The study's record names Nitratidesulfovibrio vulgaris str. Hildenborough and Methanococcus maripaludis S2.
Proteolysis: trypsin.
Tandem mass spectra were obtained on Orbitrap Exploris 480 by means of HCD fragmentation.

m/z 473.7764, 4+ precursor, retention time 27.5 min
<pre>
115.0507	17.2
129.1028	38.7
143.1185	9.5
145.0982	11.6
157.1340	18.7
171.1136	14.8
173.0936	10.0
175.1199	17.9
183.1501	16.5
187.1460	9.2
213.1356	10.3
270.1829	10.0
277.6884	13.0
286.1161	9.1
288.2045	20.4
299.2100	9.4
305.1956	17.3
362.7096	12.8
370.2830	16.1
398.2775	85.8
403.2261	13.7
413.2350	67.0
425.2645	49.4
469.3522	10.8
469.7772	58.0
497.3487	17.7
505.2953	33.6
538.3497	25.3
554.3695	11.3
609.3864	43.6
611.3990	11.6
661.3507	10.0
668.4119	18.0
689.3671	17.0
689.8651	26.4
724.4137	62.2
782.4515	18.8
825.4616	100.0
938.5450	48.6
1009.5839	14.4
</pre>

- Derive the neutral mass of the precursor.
  Neutral mass: 1891.076 Da; formula: (m/z − 1.00728) × 4.

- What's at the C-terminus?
  Arginine [R].

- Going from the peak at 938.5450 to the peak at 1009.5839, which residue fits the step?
  The spacing of 71.0389 matches alanine (A), whose residue mass is 71.0371.

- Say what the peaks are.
  175.12,y1
288.20,y2
425.26,y3
213.14,y3(2+)
538.35,y4
609.39,y5
305.20,y5(2+)
724.41,y6
362.71,y6(2+)
825.46,y7
413.24,y7(2+)
938.55,y8
469.78,y8(2+)
1009.58,y9
505.30,y9(2+)
299.21,b3
398.28,b4
497.35,b5
554.37,b6
277.69,b6(2+)
668.41,b8
782.45,b9
661.35,y13-NH3(2+)
689.37,y14-H2O(2+)
689.87,y14-NH3(2+)
370.28,a4
469.35,a5
115.05,internal GG
143.12,internal VA-CO
145.10,internal TA-CO
171.11,internal VA
173.09,internal TA
270.18,internal VAV
286.12,internal GGGN

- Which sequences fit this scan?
  * KVAVVGGGNTALTDALHLR	99%

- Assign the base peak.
  The annotation at m/z 825.4616 is y7, which stands for the last 7 residues (TDALHLR), charge 1+.

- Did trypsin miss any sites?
  1, after K1.

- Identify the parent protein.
  AhpF family protein/thioredoxin reductase (DVU_0283, Q72FD1, Nitratidesulfovibrio vulgaris), residues 494 to 512.

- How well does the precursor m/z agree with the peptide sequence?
  That is an error of +6.6 ppm, since the calculated m/z is 473.7733.